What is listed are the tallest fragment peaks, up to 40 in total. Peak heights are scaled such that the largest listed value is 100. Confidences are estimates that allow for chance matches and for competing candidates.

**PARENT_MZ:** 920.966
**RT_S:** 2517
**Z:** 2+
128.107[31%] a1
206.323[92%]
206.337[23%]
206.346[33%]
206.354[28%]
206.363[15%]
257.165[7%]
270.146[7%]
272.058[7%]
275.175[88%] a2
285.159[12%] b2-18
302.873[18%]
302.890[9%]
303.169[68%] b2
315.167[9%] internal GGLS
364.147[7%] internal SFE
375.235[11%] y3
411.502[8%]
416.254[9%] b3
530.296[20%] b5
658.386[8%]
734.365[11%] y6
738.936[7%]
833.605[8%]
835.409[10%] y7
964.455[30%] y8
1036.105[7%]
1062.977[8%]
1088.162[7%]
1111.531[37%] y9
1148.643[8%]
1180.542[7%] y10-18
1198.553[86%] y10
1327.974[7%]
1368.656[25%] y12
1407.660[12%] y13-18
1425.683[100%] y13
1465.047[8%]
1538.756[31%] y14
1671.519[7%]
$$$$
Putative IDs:
- [Acetyl]-LFIGGLSFETTEESLR: 85%
Modifications: acetylation on the N-terminus | Monoisotopic mass: 1839.9254 Da | Share of listed intensity explained: 65% | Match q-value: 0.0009 | Taxon: Mus musculus | Precursor neutral mass: 1839.917 Da

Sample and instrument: Biological source: Mus musculus. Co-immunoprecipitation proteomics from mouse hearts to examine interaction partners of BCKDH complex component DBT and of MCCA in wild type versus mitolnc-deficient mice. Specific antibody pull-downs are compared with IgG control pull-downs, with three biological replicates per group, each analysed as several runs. Recorded for this sample: genotype: wild type; treatment: IgG control pull-down. The proteins were cleaved with trypsin. Tandem mass spectra were obtained on Q Exactive by means of HCD fragmentation.